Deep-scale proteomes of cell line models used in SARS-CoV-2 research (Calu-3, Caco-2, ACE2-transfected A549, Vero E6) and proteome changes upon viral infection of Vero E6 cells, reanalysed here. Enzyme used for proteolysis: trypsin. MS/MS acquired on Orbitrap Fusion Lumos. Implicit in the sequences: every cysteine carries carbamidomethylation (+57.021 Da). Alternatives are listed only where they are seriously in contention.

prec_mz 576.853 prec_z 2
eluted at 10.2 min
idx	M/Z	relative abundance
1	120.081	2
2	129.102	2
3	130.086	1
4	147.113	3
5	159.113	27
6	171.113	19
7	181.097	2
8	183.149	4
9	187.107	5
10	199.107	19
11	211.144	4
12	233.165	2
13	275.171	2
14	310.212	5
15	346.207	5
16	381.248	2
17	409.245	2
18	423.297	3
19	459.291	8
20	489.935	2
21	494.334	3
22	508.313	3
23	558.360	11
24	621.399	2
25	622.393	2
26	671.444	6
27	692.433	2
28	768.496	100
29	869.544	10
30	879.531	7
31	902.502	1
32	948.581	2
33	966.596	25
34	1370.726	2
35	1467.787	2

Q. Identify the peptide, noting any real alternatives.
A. SVPTPLVIAQK [confident]

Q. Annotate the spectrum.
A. 768.496 is y7 | 159.113 is a2 | 966.596 is y9 | 199.107 is int(PT) | 171.113 is int(PT-CO) | 558.360 is y5 | 869.544 is y8 | 459.291 is y4 | 671.444 is y6 | 187.107 is b2 | 310.212 is int(PLV) | 346.207 is y3 | 211.144 is int(PL) | 183.149 is int(PL-CO) | 508.313 is int(PTPLV) | 147.113 is y1 | 494.334 is int(PLVIA) | 423.297 is int(PLVI) | 129.102 is y1-H2O | 622.393 is int(PLVIAQ) | 621.399 is int(PTPLVI) | 948.581 is y9-H2O | 181.097 is int(PT-H2O) | 409.245 is int(PTPL) | 275.171 is y2 | 130.086 is y1-NH3

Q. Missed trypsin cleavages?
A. The peptide contains none.